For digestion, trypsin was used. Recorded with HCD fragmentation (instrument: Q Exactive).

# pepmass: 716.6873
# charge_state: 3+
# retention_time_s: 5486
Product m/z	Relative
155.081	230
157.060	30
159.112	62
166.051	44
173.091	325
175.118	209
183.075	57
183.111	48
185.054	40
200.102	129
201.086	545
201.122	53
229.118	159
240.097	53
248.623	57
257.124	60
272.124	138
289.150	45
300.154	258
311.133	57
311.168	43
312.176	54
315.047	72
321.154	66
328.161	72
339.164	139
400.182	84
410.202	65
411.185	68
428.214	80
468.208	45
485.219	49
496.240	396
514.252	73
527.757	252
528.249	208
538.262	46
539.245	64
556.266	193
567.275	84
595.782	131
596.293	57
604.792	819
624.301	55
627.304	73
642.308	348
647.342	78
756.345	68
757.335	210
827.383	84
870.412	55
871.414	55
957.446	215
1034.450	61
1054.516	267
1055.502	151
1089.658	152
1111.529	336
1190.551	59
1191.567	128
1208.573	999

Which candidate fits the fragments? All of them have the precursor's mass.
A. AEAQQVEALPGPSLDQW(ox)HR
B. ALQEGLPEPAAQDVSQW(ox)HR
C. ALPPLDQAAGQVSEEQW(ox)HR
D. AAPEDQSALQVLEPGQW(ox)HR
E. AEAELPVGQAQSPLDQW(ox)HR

Pick A, AEAQQVEALPGPSLDQW(ox)HR. Matches (b and y ions) = 20 for A, 4 for B, 4 for C, 4 for D and 11 for E.

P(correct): 90%
Peak labels: 155.081: internal PG, 173.091: a2, 175.118: y1, 183.075: b2-H2O, 183.111: internal SL-H2O, 200.102: internal AQ, 201.086: b2, 201.122: internal SL, 229.118: internal VE, 257.124: internal QQ, 272.124: b3, 300.154: internal VEA, 312.176: y2, 328.161: internal AQQ, 339.164: internal PGPS, 400.182: b4, 428.214: internal QVEA, 496.240: y3-H2O, 514.252: y3, 527.757: y8++, 528.249: b5, 556.266: y9++, 567.275: internal PGPSLD, 595.782: y10-H2O++, 604.792: y10++, 624.301: y4-H2O, 627.304: b6, 642.308: y4, 756.345: b7, 757.335: y5, 827.383: b8, 870.412: y6, 871.414: y6 isotope, 957.446: y7, 1054.516: y8, 1111.529: y9, 1190.551: y10-H2O, 1191.567: y10-NH3, 1208.573: y10